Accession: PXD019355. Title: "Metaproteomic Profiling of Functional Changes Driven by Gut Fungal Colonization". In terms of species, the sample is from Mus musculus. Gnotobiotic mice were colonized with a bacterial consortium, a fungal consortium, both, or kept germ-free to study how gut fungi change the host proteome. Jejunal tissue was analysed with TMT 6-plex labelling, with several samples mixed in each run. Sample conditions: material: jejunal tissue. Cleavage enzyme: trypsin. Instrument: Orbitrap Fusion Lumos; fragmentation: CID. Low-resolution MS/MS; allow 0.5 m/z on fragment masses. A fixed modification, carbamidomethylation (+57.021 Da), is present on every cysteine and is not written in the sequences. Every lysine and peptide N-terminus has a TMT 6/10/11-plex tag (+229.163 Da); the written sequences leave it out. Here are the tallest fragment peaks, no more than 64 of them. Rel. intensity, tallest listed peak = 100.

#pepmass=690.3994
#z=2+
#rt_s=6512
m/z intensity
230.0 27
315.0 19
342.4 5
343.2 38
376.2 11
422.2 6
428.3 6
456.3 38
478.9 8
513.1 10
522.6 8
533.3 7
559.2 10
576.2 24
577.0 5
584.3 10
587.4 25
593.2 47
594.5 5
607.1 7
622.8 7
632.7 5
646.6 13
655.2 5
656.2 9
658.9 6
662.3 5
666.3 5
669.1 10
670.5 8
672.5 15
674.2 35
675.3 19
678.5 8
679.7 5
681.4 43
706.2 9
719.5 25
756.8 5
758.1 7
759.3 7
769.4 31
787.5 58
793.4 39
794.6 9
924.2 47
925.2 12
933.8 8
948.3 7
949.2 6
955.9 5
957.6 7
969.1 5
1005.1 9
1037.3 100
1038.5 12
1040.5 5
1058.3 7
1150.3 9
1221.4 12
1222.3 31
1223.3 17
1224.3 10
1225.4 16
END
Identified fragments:
| m/z | ion |
|---|---|
| 343.2 | b1 |
| 428.3 | a2 |
| 456.3 | b2 |
| 559.2 | a3 |
| 576.2 | y5-NH3 |
| 587.4 | b3 |
| 593.2 | y5 |
| 674.2 | b4 |
| 675.3 | b4 13C |
| 681.4 | prec-H2O(2+) |
| 706.2 | y6 |
| 769.4 | b5-H2O |
| 787.5 | b5 |
| 793.4 | y7 |
| 1037.3 | y9 |
| 1040.5 | b8-H2O |
Proposed sequence: ILMSIPSSFR - 0.99
Modifications: only the fixed ones; Error: -0.2 ppm; Explained intensity: 51%; Source protein: Mucin-2 (Fcgbp, E9Q9C6); Position in protein: 2148-2157; Residues whose order the peaks leave open: P6-R10